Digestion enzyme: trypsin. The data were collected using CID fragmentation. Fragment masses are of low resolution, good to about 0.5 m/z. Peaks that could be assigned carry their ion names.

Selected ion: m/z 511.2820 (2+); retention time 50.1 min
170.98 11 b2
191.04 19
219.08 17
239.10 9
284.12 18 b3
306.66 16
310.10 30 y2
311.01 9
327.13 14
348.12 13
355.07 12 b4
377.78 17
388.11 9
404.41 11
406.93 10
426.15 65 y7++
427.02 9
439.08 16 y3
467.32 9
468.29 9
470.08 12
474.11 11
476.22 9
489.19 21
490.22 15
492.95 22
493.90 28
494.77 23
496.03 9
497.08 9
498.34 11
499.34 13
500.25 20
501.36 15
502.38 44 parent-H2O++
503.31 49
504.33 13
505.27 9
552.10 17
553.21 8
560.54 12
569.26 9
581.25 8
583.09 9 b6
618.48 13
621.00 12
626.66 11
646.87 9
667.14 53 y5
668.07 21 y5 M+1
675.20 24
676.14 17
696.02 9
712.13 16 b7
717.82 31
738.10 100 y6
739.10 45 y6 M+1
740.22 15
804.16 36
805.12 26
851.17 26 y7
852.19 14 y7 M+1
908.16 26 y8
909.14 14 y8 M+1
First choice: LGIAEVEYK - very strong, 98%
Mods: none
Chemical formula: C47H76N10O15
Monoisotopic mass: 1020.5492 Da
Intensity explained: 42%
Cleavages seen: 6 of 8
Neutral mass: 1020.549 Da
Residues the ladder does not order: E5-V6, Y8-K9